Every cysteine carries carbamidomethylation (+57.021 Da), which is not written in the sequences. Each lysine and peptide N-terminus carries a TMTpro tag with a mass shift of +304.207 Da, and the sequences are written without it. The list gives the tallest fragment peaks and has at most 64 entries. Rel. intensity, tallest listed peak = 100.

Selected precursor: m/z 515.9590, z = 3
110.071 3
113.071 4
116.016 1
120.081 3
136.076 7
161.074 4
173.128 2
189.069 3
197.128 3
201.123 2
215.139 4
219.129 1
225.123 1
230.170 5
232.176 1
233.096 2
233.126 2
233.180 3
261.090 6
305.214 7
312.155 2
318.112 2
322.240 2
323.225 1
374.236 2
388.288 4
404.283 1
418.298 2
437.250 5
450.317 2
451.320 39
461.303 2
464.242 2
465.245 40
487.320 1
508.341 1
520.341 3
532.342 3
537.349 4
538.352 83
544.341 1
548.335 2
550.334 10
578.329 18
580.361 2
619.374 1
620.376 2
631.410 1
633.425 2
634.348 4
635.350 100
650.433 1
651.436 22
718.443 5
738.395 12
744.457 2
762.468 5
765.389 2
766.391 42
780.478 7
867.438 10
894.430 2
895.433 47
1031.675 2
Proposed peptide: CIGMELSK (confident, 99%)
Calculated monoisotopic mass: 1544.8552 Da; Share of listed intensity explained: 83%; Bond coverage: 7 of 7; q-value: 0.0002; Source protein: Oxysterol-binding protein-related protein 1 (Osbpl1a, Q8K4M9); Species: Rattus norvegicus; Precursor neutral mass: 1544.855 Da; Order not shown by the fragments: none
Ions assigned: internal GM-CO at 161.074 | internal LS-CO at 173.128 | internal GM at 189.069 | internal LS at 201.123 | internal ME-CO at 233.096 | internal ME at 261.090 | cleaved tag at 305.214 | internal GME at 318.112 | a1 at 437.250 | y1 at 451.320 | b1 at 465.245 | y2-H2O at 520.341 | y2 at 538.352 | a2 at 550.334 | b2 at 578.329 | y3-H2O at 633.425 | b3 at 635.350 | y3 at 651.436 | a4 at 738.395 | y4-H2O at 762.468 | b4 at 766.391 | y4 at 780.478 | a5 at 867.438 | b5 at 895.433

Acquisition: The sample is from Rattus norvegicus. Sample details: material: hippocampus; time: young adult (8 weeks old at start); tmt mix: ethanol gavage and water gavage rats; fraction: 8. The protease used was trypsin. These spectra were measured on Q Exactive HF.